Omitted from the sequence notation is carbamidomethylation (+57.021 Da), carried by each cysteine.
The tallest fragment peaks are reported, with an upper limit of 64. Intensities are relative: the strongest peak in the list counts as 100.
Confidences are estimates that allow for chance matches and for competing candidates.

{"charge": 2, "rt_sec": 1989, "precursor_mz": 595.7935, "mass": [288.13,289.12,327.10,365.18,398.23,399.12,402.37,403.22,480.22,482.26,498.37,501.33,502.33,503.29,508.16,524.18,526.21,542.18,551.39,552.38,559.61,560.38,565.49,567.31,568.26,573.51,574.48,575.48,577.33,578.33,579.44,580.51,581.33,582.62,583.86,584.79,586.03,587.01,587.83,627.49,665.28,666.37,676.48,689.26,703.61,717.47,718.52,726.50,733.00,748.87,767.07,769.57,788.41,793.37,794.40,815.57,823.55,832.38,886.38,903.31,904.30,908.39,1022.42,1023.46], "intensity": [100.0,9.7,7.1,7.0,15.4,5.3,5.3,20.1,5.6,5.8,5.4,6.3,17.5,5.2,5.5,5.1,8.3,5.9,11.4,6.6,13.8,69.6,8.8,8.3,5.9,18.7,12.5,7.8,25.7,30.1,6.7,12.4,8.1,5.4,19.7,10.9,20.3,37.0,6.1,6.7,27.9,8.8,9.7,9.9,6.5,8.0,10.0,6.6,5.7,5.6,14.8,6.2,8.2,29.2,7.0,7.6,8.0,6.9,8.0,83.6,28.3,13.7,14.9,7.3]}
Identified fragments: 288.13 -> y2, 903.31 -> b8, 560.38 -> y9²⁺, 587.01 -> precursor-H2O²⁺, 793.37 -> y6, 904.30 -> b8 iso1, 665.28 -> y5, 403.22 -> y3, 502.33 -> y4, 398.23 -> b4, 1022.42 -> y8, 908.39 -> y7, 551.39 -> y9-H2O²⁺, 689.26 -> b6, 666.37 -> y5 iso1, 526.21 -> b5, 788.41 -> b7, 886.38 -> b8-NH3, 1023.46 -> y8 iso1, 794.40 -> y6 iso1, 508.16 -> b5-H2O, 399.12 -> b4 iso1, 503.29 -> y4 iso1
Interpretation: APNDQYVDLR
Reliability: high
Modified residues: none
Molecular formula: C51H79N15O18
Theoretical neutral mass: 1189.5728 Da
Precursor error: -0.3 ppm
Share of listed intensity explained: 58%
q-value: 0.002
Protein match: Glutamine synthetase (glnA1, P9WN39)
Location: 190-199
Protein's organism: Mycobacterium tuberculosis
Order taken from the database: L9-R10

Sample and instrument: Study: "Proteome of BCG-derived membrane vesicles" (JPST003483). Sampled organism(s): Mycobacterium tuberculosis variant bovis BCG. The proteins had been digested by trypsin. Instrument: LTQ Orbitrap Velos Pro. Low-resolution MS/MS; allow 0.5 m/z on fragment masses.